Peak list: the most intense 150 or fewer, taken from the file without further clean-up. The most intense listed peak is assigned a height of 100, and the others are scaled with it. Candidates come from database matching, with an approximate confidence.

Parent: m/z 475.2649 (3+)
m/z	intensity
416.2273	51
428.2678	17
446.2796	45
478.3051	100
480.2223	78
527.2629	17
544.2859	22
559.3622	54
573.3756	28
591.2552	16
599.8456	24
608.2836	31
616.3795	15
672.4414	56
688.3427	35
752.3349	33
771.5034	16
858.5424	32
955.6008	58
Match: GFKLILGSQSM[Oxidation]AR
P(correct): 0.90
Other possibilities: none close
Mods: oxidation on M11 | Share of listed intensity explained: 60% | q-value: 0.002 | Neutral mass: 1422.773 Da | Order not shown by the fragments: G1-L4, G7-S8, S10-R13
Annotated peaks:
m/z 416.2273: y4-64
m/z 428.2678: b4-18
m/z 446.2796: b4
m/z 480.2223: y4
m/z 544.2859: y5-64
m/z 559.3622: b5
m/z 591.2552: y5-17
m/z 608.2836: y5
m/z 672.4414: b6
m/z 688.3427: y7-64
m/z 752.3349: y7

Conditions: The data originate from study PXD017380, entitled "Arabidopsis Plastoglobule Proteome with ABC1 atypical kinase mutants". Species of origin: Arabidopsis thaliana. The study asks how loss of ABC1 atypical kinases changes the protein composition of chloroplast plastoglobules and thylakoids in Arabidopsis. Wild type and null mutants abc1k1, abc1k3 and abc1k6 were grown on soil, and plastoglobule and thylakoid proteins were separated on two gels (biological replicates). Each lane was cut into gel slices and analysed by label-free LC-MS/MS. The sample: strain: Col-0; time: 2.5 weeks growth; medium: soil, 16 hour photoperiod. Peptides were produced with trypsin as the protease. The mass spectrometer was Q Exactive.